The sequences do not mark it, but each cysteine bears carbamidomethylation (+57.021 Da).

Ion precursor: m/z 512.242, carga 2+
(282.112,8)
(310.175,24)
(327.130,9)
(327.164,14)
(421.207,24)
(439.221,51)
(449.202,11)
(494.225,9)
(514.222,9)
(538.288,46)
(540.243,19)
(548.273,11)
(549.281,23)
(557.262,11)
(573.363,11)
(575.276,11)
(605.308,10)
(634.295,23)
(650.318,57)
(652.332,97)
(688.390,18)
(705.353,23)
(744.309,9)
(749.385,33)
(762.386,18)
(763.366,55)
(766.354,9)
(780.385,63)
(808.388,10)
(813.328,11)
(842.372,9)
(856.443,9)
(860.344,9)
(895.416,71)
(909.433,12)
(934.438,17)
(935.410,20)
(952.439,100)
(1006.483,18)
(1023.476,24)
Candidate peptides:
1. AGDQNVEYK, probability 99%
Mods: none; Elemental formula: C43H66N12O17; Matched intensity: 61%; Cleavages seen: 7 of 8; Neutral mass: 1022.469 Da; Peptide ends: one end was not made by the enzyme; Residues the ladder does not order: Y8-K9
Ion assignments:
(282.112,8) = ?
(310.175,24) = y(2)
(327.130,9) = ?
(327.164,14) = ?
(421.207,24) = y(3)-H2O
(439.221,51) = y(3)
(449.202,11) = ?
(494.225,9) = ?
(514.222,9) = ?
(538.288,46) = y(4)
(540.243,19) = ?
(548.273,11) = ?
(549.281,23) = ?
(557.262,11) = ?
(573.363,11) = ?
(575.276,11) = ?
(605.308,10) = ?
(634.295,23) = ?
(650.318,57) = ?
(652.332,97) = y(5)
(688.390,18) = ?
(705.353,23) = ?
(744.309,9) = ?
(749.385,33) = ?
(762.386,18) = y(6)-H2O
(763.366,55) = y(6)-NH3
(766.354,9) = ?
(780.385,63) = y(6)
(808.388,10) = ?
(813.328,11) = ?
(842.372,9) = ?
(856.443,9) = ?
(860.344,9) = b(8)-NH3
(895.416,71) = y(7)
(909.433,12) = ?
(934.438,17) = y(8)-H2O
(935.410,20) = y(8)-NH3
(952.439,100) = y(8)
(1006.483,18) = ?
(1023.476,24) = parent

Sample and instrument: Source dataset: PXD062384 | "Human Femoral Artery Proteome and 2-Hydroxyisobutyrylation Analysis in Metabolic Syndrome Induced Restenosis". Taxon: Homo sapiens. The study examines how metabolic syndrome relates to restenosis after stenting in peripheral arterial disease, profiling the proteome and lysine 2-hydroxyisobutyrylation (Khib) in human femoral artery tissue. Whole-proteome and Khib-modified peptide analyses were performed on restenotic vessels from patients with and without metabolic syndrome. Proteins were proteolysed with trypsin. The instrument in this experiment was timsTOF Pro. Peaks come from MaxQuant's processed lists, in which most multiply charged fragments are given as 1+.